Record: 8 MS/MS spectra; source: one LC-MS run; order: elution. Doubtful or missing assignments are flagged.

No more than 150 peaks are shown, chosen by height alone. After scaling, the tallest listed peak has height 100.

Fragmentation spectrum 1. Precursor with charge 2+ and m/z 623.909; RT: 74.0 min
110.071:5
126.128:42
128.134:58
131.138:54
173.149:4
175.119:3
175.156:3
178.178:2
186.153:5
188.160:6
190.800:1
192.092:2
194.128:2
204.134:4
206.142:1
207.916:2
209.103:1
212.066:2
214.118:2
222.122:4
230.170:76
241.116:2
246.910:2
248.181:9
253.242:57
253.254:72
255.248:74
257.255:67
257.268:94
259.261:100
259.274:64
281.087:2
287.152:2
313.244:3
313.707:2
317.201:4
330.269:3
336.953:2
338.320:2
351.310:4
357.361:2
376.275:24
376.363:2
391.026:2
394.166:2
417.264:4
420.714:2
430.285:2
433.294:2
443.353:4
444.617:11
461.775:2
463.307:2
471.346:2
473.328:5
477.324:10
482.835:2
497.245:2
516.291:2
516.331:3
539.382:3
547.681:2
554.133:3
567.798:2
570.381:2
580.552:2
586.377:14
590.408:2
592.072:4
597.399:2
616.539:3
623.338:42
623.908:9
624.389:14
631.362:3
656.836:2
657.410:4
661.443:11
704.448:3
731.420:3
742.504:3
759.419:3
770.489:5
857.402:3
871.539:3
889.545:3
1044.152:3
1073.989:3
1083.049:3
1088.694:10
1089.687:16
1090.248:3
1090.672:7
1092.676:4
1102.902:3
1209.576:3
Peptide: K[+229.1629]LDALTK[+229.1629] (fair)
Peak annotations:
y1: 376.275
y2: 477.324
y3: 590.408
y4: 661.443
y6: 889.545
b2: 471.346
b3: 586.377
b4: 657.410
b5: 770.489
b6: 871.539
a1: 330.269
a2: 443.353
a5: 742.504
prec++: 623.908
whole tag: 230.170
tag reporter: 126.128
tag reporter: 128.134
tag reporter: 131.138

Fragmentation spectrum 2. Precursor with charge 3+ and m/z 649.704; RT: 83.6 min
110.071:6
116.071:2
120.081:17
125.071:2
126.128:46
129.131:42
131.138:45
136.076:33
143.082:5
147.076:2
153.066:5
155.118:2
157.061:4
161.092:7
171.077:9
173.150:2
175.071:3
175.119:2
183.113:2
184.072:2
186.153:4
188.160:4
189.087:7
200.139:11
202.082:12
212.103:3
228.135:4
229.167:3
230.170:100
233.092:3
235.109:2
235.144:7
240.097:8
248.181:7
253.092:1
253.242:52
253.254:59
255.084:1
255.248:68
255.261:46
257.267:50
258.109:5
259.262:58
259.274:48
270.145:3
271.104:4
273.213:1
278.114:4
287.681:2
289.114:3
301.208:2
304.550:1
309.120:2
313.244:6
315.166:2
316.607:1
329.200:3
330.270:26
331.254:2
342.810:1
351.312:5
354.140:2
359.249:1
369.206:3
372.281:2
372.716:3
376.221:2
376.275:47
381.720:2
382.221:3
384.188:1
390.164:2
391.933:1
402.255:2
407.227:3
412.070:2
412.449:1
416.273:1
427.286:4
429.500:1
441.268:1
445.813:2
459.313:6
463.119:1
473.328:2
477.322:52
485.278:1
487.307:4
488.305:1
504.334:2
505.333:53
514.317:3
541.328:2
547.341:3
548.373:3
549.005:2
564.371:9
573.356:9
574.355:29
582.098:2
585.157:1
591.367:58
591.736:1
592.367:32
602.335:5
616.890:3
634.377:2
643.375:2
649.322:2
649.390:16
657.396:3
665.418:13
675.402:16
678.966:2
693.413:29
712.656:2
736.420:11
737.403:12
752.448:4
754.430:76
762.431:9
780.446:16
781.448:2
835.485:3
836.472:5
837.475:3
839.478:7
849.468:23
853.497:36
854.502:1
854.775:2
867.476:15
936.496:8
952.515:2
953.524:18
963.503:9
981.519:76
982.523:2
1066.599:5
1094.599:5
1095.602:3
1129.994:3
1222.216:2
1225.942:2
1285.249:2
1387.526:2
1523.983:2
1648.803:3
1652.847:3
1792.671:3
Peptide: K[+229.1629]FSTSSNIVYNTK[+229.1629] (good)
Modified residues: a TMT 6/10/11-plex tag on K1 and a TMT 6/10/11-plex tag on K13
Peak annotations:
y1: 376.275
y2: 477.322
y3: 591.367
y4: 754.430
y5: 853.497
b2: 505.333
b4: 693.413
b5: 780.446
b6: 867.476
b7: 981.519
b8: 1094.599
y1-NH3: 359.249
y2-H2O: 459.313
y3-H2O: 573.356
y4-H2O: 736.420
y4-NH3: 737.403
y4-NH3++: 369.206
y5-H2O: 835.485
y5-NH3: 836.472
b3-H2O: 574.355
b3-H2O++: 287.681
b4-H2O: 675.402
b5-H2O: 762.431
b5-H2O++: 381.720
b6-H2O: 849.468
b7-H2O: 963.503
a1: 330.270
a3: 564.371
a4: 665.418
a5: 752.448
a6: 839.478
a7: 953.524
internal SS-CO: 147.076
internal SS-H2O: 157.061
internal ST-CO: 161.092
internal ST-H2O: 171.077
internal SS: 175.071
internal SN-H2O: 184.072
internal ST: 189.087
internal NI-CO: 200.139
internal SN: 202.082
internal NI: 228.135
internal FS: 235.109
internal SSN-H2O: 271.104
internal YN: 278.114
internal SSN: 289.114
internal SNI: 315.166
internal IVY: 376.221
internal TSSN: 390.164
imm F: 120.081
imm Y: 136.076
whole tag: 230.170
tag reporter: 126.128
tag reporter: 129.131
tag reporter: 131.138
y3 isotope: 592.367
b5 isotope: 781.448
y5-NH3 isotope: 837.475
y5 isotope: 854.502
b7 isotope: 982.523
b8 isotope: 1095.602

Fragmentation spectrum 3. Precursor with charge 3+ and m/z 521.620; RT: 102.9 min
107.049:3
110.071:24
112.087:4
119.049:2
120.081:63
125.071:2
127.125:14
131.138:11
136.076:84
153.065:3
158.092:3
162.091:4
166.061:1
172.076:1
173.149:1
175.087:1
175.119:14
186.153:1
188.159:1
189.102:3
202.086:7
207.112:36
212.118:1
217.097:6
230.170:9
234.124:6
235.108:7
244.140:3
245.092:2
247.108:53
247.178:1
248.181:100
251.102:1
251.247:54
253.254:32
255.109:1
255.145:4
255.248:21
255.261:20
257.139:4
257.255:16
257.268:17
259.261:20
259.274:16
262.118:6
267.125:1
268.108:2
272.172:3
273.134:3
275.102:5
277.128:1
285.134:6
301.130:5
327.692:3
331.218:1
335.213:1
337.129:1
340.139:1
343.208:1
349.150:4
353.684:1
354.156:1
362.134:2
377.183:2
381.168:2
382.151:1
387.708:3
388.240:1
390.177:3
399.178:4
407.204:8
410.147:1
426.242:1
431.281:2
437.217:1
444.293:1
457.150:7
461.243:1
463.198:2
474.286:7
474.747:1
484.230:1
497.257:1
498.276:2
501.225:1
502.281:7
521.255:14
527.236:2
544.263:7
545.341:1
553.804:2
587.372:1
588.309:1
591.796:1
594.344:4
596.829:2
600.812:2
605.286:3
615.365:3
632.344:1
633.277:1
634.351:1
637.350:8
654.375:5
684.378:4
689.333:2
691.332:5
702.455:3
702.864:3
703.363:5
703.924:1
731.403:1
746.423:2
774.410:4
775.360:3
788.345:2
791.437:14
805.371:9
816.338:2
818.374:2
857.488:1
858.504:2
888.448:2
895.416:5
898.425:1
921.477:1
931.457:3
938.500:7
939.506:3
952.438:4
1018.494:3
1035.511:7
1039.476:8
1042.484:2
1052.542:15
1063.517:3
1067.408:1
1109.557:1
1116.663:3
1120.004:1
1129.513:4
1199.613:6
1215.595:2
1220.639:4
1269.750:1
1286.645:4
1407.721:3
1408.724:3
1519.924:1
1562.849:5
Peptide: [+229.1629]-TGNILEINNAPR + a sodium ion in place of a proton (+21.982 Da) (site open) (tentative)
Peak annotations:
y1: 175.119
y2: 272.172
y3: 343.208
y6: 684.378
y8++: 474.747
y10++: 588.309
b1: 331.218
b2: 388.240
b3: 502.281
b4: 615.365
b9: 1220.639
y1-NH3: 158.092
y2-NH3: 255.145
y7-NH3: 818.374
y8-NH3: 931.457
a3: 474.286
a4: 587.372
prec: 1562.849
imm R-NH3: 112.087
whole tag: 230.170
tag reporter: 127.125
tag reporter: 131.138

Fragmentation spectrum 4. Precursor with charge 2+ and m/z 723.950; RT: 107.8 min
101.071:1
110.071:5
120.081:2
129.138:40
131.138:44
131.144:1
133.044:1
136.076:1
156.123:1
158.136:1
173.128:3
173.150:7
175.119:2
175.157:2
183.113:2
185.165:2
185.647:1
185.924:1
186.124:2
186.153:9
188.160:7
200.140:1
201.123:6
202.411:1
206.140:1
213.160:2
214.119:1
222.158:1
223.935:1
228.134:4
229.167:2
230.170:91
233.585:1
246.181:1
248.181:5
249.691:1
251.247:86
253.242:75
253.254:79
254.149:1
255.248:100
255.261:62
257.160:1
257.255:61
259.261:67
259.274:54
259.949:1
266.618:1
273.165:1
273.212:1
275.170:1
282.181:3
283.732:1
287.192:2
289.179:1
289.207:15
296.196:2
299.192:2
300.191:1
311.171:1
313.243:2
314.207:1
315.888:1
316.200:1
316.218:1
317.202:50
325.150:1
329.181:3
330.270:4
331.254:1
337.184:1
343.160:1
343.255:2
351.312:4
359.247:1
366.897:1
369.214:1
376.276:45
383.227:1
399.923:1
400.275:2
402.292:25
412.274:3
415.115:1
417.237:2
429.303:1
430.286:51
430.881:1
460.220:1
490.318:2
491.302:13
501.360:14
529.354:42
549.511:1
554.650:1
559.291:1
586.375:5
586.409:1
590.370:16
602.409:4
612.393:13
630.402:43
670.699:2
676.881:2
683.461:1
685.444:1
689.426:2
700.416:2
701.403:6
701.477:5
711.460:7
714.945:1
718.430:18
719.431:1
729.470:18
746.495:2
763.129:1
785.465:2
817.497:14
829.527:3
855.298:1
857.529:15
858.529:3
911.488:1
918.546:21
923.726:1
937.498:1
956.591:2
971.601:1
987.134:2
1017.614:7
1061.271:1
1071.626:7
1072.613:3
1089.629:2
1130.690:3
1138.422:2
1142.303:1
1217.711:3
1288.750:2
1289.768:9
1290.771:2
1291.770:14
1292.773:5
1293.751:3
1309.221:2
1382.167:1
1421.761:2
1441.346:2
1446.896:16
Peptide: [+229.1629]-SLVTVQVN[+0.9840]K[+229.1629] (firm)
Modified residues: a TMT 6/10/11-plex tag on the N-terminus, deamidation on N8 and a TMT 6/10/11-plex tag on K9
Peak annotations:
y1: 376.276
y2: 491.302
y3: 590.370
y4: 718.430
y5: 817.497
y6: 918.546
y7: 1017.614
y8: 1130.690
b1: 317.202
b2: 430.286
b3: 529.354
b4: 630.402
b5: 729.470
b6: 857.529
b7: 956.591
b8: 1071.626
y1-NH3: 359.247
y4-H2O: 700.416
y4-NH3: 701.403
b2-H2O: 412.274
b4-H2O: 612.393
b5-H2O: 711.460
a1: 289.207
a2: 402.292
a3: 501.360
a4: 602.409
a5: 701.477
prec-H2O++: 714.945
prec: 1446.896
internal VTV-H2O: 282.181
internal LVT-H2O: 296.196
internal VTV: 300.191
internal TVQ-H2O: 311.171
internal LVT: 314.207
internal TVQ: 329.181
internal QVN[+0.9840]: 343.160
imm Q: 101.071
whole tag: 230.170
tag reporter: 129.138
tag reporter: 131.138
tag reporter: 131.144
y4 isotope: 719.431
b6 isotope: 858.529

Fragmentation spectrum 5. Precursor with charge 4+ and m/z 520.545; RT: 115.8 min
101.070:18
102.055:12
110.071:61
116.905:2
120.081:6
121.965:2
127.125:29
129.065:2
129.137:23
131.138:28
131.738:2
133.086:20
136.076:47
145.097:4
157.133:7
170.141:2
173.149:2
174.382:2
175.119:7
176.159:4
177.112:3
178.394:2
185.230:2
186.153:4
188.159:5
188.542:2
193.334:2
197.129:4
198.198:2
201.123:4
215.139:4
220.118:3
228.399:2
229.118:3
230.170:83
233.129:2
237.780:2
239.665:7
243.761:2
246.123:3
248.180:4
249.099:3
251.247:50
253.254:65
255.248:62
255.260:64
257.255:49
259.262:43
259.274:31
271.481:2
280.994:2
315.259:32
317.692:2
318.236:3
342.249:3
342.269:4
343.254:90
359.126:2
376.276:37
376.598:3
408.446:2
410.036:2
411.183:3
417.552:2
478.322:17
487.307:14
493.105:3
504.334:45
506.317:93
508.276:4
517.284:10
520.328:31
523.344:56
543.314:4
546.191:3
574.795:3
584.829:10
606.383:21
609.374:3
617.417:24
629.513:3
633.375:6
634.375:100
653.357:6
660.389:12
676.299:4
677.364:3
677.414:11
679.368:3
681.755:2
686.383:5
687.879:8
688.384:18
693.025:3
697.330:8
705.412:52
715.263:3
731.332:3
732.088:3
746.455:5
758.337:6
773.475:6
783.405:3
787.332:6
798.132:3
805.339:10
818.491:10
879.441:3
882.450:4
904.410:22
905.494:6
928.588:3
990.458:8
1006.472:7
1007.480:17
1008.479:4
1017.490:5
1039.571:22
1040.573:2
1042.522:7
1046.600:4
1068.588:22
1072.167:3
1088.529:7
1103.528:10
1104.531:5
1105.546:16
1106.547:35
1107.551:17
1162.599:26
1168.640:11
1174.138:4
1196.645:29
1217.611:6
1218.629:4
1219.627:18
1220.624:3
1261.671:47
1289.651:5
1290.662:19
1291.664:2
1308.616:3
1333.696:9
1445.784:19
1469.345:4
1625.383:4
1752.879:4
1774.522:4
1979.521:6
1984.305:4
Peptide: [+229.1629]-LYQAIVEQHEIQK[+229.1629], carrying a sodium ion in place of a proton (+21.982 Da) at an undetermined site (good)
Peak annotations:
y1: 376.276
y2: 504.334
y3: 617.417
y4: 746.455
y7: 1162.599
y8: 1261.671
y9++: 687.879
y10: 1445.784
b1: 343.254
b2: 506.317
b3: 634.375
b4: 705.412
b5: 818.491
b7: 1068.588
b8: 1196.645
b9: 1333.696
y2-NH3: 487.307
y9-NH3++: 679.368
b4-NH3: 688.384
a1: 315.259
a2: 478.322
a3: 606.383
a4: 677.414
internal E[+21.9819]QHE: 546.191
imm Q: 101.070
imm E: 102.055
imm H: 110.071
imm Y: 136.076
whole tag: 230.170
tag reporter: 127.125
tag reporter: 129.137
tag reporter: 131.138

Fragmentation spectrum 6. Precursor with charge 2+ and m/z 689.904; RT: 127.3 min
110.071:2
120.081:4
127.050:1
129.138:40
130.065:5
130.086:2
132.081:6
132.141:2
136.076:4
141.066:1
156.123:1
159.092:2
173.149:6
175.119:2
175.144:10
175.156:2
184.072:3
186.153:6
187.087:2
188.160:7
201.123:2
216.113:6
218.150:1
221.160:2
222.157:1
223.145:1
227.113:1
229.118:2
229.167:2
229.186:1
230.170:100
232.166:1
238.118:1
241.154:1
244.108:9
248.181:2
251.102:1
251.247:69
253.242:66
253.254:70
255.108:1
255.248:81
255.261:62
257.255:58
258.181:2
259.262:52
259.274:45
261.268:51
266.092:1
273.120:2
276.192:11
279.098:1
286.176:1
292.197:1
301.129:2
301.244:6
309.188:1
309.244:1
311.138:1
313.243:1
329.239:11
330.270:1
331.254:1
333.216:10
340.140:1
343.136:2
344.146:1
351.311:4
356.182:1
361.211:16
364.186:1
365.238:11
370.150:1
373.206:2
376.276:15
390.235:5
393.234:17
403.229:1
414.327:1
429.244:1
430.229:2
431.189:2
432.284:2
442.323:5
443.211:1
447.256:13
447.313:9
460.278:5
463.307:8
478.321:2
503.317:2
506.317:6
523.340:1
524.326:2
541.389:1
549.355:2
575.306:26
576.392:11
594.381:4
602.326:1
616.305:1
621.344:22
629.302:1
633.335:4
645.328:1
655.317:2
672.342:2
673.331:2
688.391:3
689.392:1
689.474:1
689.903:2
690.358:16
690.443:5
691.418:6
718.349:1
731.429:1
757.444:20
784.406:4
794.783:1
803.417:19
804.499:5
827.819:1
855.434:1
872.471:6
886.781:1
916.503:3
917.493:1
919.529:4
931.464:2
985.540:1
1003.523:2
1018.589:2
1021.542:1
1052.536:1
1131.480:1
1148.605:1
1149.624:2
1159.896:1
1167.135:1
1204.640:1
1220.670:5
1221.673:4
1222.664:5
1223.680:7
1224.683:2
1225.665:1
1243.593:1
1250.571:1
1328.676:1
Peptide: [+229.1629]-MVDIDLSK[+229.1629] (fair)
Peak annotations:
y1: 376.276
y2: 463.307
y3: 576.392
y5: 804.499
y6: 919.529
y7: 1018.589
b1: 361.211
b2: 460.278
b3: 575.306
b5: 803.417
b6: 916.503
a1: 333.216
a2: 432.284
prec++: 689.903
whole tag: 230.170
tag reporter: 129.138

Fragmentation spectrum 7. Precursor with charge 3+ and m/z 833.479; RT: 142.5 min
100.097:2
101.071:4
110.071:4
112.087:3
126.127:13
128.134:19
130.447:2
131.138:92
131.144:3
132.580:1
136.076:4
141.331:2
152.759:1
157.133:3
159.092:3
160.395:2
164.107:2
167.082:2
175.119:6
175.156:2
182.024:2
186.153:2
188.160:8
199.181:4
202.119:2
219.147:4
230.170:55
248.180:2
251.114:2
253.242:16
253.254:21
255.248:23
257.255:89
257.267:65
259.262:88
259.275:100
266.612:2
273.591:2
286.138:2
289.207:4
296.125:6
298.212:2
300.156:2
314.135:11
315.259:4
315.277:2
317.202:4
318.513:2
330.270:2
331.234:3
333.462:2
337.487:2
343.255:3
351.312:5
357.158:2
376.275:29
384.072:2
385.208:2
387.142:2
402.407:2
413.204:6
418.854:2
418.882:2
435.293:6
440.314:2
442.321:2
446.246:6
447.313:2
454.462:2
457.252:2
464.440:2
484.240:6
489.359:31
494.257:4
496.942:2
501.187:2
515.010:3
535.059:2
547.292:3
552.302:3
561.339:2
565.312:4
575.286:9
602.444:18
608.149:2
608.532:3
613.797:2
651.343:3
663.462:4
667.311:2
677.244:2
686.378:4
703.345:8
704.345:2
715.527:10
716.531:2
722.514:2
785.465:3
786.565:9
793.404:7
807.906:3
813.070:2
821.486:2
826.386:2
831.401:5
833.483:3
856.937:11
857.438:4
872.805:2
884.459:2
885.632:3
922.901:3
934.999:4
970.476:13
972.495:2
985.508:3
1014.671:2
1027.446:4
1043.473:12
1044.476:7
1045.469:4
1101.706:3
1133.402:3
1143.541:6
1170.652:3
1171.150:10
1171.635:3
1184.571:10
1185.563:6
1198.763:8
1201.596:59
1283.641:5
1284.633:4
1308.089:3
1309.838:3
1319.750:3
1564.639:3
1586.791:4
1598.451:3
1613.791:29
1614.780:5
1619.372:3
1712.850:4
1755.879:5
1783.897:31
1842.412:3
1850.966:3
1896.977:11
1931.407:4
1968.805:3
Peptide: [+229.1629]-SEEQQRVDVPSEVALLIK[+229.1629] (fair)
Peak annotations:
y1: 376.275
y2: 489.359
y3: 602.444
y4: 715.527
y5: 786.565
y6: 885.632
y7: 1014.671
y8: 1101.706
y9: 1198.763
b1: 317.202
b2: 446.246
b3: 575.286
b4: 703.345
b5: 831.401
b6++: 494.257
b8: 1201.596
b12: 1613.791
b13: 1712.850
b13++: 856.937
b14: 1783.897
b15: 1896.977
b6-NH3: 970.476
b8-NH3: 1184.571
b9-NH3: 1283.641
a1: 289.207
a3: 547.292
prec+++: 833.483
internal PSE-H2O: 296.125
internal ALL: 298.212
internal EVA: 300.156
internal PSE: 314.135
internal VPSE: 413.204
internal PSEVA: 484.240
imm Q: 101.071
imm R-NH3: 112.087
whole tag: 230.170
tag reporter: 126.127
tag reporter: 128.134
tag reporter: 131.138
tag reporter: 131.144
b4 isotope: 704.345
y4 isotope: 716.531
b13++ isotope: 857.438
b9-NH3 isotope: 1284.633

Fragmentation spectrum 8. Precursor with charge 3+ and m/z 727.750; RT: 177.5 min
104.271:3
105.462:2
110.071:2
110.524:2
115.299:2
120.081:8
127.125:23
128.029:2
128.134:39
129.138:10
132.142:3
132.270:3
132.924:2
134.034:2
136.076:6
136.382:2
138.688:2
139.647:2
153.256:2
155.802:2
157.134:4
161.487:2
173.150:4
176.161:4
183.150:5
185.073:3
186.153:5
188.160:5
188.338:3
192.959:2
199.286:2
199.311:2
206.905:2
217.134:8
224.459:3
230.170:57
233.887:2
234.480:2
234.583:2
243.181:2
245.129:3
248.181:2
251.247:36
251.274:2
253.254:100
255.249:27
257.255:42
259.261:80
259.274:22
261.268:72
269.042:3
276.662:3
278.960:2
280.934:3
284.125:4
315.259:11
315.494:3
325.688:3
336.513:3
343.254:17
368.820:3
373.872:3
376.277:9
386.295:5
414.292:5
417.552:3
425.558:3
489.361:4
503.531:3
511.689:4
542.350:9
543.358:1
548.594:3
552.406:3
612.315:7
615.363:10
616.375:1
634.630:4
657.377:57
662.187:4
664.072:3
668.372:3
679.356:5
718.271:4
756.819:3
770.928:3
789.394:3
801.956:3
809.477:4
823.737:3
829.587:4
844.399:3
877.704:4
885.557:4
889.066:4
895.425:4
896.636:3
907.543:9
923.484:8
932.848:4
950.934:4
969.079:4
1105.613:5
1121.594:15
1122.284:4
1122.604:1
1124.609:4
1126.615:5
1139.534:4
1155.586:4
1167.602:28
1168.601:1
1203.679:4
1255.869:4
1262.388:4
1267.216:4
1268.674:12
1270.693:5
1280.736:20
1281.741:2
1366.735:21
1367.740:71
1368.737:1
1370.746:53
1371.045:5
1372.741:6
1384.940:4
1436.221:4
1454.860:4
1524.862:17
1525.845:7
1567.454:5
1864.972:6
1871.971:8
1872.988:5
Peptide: [+229.1629]-LAQDPFPLYPGEILK[+229.1629], carrying a sodium ion in place of a proton (+21.982 Da) at an undetermined site (good)
Peak annotations:
y1: 376.277
y2: 489.361
y6: 907.543
y9: 1280.736
y11: 1524.862
b1: 343.254
b2: 414.292
b3: 542.350
b4: 657.377
a1: 315.259
a2: 386.295
imm F: 120.081
imm Y: 136.076
whole tag: 230.170
tag reporter: 127.125
tag reporter: 128.134
tag reporter: 129.138
b3 isotope: 543.358
y9 isotope: 1281.741

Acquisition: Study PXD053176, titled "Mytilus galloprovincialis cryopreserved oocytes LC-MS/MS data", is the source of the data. organism=Mytilus galloprovincialis. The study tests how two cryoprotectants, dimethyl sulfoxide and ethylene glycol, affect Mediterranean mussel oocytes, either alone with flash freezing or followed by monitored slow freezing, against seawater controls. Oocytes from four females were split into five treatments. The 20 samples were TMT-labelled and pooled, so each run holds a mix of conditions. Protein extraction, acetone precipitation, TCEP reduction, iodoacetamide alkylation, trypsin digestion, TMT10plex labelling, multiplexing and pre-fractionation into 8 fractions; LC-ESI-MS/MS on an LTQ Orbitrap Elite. Sample details: material: oocytes; multiplexed conditions: seawater control, DMSO 1.5 M, ethylene glycol 1.5 M, each cryoprotectant with flash freezing or monitored slow freezing; fraction: 5. Digestion: trypsin. MS instrument: LTQ Orbitrap Elite.